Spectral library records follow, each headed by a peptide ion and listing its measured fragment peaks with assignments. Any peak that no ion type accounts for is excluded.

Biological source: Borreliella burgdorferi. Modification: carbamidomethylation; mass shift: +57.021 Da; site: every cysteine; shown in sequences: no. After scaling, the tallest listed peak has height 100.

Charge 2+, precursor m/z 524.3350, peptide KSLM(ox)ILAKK
84.08: 64 (imm K-17)
86.10: 100 (imm L/I)
101.11: 3 (a1)
129.10: 67 (y1-18)
130.09: 5 (y1-17)
147.11: 8 (y1)
198.13: 4 (b2-18)
216.14: 12 (b2)
257.20: 2 (y2-18)
275.21: 9 (y2)
719.45: 2 (y6)
Estimated probability: 99%